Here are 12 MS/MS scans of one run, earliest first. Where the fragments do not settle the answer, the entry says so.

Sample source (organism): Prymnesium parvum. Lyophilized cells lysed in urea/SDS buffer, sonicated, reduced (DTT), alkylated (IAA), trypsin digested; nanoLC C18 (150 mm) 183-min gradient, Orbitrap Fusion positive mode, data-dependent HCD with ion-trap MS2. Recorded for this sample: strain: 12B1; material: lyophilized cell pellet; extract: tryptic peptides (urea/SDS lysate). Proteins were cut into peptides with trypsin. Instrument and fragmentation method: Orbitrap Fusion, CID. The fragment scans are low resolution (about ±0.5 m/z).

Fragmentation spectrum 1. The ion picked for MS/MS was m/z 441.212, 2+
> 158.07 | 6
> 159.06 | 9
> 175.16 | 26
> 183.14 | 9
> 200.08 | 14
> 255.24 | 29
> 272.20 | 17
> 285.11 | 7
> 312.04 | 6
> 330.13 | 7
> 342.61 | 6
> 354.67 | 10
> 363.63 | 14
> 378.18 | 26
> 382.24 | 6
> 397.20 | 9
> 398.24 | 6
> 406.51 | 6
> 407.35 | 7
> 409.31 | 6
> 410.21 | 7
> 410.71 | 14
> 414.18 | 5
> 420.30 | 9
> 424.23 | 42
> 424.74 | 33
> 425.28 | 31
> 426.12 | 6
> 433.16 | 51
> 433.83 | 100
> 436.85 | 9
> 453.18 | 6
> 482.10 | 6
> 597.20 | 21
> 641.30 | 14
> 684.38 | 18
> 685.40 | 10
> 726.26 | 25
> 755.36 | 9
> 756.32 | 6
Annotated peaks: -
Top hit: unassigned
Neutral mass: 880.409 Da

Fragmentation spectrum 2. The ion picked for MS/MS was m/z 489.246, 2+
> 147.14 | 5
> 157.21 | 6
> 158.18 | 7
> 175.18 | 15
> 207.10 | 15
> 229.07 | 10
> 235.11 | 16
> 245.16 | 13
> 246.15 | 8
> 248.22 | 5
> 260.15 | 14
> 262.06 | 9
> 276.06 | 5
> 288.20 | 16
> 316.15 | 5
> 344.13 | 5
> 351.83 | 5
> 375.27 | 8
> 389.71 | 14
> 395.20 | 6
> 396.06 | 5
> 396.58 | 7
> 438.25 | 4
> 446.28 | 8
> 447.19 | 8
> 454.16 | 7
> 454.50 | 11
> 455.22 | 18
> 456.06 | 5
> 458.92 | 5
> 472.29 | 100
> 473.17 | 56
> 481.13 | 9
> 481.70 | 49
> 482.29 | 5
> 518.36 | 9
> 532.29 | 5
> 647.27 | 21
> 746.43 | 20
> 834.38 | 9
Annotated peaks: -
Top hit: unknown
Neutral mass: 976.477 Da

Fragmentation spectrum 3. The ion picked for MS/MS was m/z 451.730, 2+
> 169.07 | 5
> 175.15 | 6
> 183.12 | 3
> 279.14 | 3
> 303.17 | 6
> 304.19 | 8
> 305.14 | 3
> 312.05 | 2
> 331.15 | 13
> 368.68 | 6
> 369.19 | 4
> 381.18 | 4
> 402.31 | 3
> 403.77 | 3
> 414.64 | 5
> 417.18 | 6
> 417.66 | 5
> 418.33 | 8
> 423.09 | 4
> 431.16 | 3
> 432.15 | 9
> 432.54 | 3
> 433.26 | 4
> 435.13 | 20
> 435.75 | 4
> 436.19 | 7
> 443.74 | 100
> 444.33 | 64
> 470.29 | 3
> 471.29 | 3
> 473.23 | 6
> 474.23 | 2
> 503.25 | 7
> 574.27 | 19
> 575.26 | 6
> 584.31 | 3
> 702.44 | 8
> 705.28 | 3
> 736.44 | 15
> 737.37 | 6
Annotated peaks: -
Top hit: not identified
Neutral mass: 901.445 Da

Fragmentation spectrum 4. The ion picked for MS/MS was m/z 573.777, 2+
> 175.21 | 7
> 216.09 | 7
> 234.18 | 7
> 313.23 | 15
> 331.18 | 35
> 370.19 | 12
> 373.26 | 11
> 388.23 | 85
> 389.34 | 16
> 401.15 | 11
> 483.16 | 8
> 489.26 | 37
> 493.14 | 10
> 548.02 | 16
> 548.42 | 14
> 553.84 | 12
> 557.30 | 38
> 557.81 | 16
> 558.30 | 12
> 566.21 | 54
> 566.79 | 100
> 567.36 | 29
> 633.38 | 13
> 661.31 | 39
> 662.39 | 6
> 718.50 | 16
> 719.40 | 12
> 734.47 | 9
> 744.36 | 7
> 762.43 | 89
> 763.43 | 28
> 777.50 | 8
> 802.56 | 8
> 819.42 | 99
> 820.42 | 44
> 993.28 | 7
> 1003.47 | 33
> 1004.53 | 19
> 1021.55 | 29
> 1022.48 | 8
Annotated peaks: -
Top hit: no reliable match
Neutral mass: 1145.539 Da

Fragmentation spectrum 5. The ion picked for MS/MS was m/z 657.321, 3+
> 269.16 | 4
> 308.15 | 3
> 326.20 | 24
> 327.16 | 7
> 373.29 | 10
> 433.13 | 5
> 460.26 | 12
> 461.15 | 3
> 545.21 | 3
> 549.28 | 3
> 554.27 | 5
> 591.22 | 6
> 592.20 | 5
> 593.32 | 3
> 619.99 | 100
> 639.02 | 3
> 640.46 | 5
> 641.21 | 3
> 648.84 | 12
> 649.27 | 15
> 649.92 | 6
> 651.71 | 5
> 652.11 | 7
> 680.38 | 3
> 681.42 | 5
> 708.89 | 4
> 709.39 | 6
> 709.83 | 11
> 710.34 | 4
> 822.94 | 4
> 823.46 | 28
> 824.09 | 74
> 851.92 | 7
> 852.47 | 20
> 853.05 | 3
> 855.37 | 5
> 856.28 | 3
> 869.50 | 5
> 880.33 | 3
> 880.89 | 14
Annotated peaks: -
Top hit: no confident match
Neutral mass: 1968.941 Da

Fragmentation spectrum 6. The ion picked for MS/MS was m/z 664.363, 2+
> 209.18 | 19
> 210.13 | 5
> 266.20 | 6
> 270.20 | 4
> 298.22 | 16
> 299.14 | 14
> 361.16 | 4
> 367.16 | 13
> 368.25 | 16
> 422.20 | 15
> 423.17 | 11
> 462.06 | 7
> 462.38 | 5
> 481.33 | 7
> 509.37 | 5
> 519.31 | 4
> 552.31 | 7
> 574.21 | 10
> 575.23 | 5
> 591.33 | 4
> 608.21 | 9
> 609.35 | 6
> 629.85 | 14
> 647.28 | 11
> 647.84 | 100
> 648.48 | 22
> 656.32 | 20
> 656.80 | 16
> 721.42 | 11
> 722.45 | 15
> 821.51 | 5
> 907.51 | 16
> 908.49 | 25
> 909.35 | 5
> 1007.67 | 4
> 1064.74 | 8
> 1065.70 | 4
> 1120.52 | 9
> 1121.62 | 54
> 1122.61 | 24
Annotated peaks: -
Top hit: no reliable match
Neutral mass: 1326.711 Da

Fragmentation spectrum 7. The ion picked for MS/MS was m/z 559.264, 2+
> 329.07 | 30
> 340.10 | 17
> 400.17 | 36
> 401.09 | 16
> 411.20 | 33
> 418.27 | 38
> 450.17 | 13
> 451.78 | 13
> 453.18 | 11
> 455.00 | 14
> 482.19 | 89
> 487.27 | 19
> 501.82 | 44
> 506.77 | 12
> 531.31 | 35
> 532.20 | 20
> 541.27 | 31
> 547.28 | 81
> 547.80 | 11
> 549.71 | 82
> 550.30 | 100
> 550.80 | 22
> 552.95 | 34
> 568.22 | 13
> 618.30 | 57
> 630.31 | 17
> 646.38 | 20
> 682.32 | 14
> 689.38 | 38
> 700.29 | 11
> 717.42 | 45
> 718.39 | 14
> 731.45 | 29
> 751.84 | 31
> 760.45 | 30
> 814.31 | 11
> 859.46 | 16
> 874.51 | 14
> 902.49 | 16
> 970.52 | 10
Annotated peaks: y3 418.27, y4 547.28, y5 618.30, y6 689.38, y7 760.45, y8 859.46, b7 700.29, y3-H2O 400.17, y9-H2O 970.52, b3-H2O 340.10, b4-H2O 411.20, b7-H2O 682.32, precursor-H2O(2+) 550.30
Top hit: EEVAAAEGWR
Probability: 98%
Mods: none
Intensity explained: 41%
Cleavages seen: 6 of 9
Neutral mass: 1116.513 Da

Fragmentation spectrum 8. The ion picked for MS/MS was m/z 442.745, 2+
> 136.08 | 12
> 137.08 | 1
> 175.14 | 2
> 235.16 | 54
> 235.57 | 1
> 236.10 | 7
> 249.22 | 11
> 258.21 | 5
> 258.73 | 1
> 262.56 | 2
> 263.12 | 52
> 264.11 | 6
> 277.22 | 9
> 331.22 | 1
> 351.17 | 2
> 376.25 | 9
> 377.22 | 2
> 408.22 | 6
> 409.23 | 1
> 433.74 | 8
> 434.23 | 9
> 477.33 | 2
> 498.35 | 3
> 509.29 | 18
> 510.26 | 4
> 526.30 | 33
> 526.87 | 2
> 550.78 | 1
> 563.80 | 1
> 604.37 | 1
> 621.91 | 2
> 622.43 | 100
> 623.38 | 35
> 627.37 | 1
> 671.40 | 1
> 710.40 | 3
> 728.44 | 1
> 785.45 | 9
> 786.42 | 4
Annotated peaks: -
Top hit: unidentified
Neutral mass: 883.475 Da

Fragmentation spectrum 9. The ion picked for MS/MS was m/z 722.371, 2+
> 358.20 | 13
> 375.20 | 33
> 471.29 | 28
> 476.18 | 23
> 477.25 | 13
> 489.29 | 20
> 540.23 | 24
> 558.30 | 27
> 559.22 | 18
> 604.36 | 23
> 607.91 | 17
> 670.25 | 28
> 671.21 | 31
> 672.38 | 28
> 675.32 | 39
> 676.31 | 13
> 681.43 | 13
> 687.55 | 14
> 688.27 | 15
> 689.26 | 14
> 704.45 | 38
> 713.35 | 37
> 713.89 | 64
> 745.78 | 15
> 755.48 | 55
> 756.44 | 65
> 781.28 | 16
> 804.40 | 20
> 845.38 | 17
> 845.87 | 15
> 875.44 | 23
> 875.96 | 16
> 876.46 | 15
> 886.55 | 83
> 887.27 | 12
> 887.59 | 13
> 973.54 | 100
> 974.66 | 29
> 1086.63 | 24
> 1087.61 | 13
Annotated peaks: -
Top hit: unidentified
Neutral mass: 1442.727 Da

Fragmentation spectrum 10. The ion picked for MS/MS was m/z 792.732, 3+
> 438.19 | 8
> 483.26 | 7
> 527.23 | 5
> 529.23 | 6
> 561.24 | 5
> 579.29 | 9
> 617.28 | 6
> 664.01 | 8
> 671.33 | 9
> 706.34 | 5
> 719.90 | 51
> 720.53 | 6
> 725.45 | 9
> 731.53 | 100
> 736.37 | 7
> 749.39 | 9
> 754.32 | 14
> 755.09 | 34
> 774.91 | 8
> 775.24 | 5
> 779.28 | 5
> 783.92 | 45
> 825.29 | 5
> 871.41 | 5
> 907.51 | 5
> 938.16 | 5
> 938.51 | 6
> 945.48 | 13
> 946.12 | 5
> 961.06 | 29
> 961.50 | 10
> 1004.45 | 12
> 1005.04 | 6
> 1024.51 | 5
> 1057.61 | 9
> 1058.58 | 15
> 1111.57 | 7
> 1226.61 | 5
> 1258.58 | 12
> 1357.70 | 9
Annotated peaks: y13(2+) 671.33, y14(2+) 719.90, y15(2+) 783.92, y18(2+) 961.06, y19(2+) 1004.45, y21(3+) 731.53, y22(3+) 755.09, b9 938.51, y12-H2O 1226.61, y15-H2O(2+) 774.91, b5-H2O 438.19, y22-H2O(3+) or y22-NH3(3+) 749.39
Top hit: [Acetyl]-AAPSSPQEQPPLHGATASGLYVR
Probability: 90%
Mods: acetylation on the N-terminus
Intensity explained: 61%
Cleavages seen: 7 of 22
Neutral mass: 2375.174 Da

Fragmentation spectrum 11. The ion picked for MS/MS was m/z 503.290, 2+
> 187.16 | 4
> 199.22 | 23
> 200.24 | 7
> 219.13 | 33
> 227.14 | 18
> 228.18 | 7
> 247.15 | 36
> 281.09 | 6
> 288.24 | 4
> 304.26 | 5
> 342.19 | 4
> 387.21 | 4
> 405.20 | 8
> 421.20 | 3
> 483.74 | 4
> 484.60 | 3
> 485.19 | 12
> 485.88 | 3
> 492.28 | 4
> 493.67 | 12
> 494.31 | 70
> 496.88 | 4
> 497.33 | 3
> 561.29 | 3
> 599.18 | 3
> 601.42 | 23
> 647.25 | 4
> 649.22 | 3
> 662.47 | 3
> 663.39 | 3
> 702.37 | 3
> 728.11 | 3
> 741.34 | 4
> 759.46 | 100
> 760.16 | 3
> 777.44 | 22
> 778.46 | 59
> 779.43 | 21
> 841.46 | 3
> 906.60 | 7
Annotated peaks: y5 601.42, y6 702.37, y7 759.46, y8 906.60, b2 247.15, b3 304.26, b4 405.20, b4-H2O 387.21, b8-H2O 841.46, a2 219.13, precursor-H2O(2+) 494.31
Top hit: VFGTPMIIK
Probability: 80%
Also possible: other - 20%
Neutral mass: 1004.565 Da

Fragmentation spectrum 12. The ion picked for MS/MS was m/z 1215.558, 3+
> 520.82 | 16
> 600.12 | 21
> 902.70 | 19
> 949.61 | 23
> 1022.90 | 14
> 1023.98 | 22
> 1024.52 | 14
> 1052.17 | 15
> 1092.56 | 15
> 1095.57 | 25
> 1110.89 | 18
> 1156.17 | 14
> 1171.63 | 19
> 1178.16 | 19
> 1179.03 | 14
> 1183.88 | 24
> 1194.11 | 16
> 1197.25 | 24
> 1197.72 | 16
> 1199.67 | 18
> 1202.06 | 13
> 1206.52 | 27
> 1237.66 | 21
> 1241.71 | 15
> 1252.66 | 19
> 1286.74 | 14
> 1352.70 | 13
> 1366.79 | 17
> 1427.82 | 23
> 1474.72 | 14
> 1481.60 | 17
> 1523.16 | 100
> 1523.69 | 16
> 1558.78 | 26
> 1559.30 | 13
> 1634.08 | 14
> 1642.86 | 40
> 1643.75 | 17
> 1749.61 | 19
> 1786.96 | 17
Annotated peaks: y14 1427.82, y19(2+) 949.61, y25(2+) 1237.66, y30(2+) 1523.16, y31(2+) 1558.78, y33(2+) 1642.86, b7 600.12, b11 1024.52, b12 1171.63, y24-H2O(2+) 1178.16, b28-H2O(2+) or y27-H2O(2+) 1366.79, b15 or y29(2+) 1474.72
Top hit: SSADPAAPVVEFTSDSADKLASASC[Carbamidomethyl]STPYVASDAAAK
Probability: 90%
Mods: carbamidomethylation on C25
Intensity explained: 41%
Cleavages seen: 7 of 36
Neutral mass: 3643.652 Da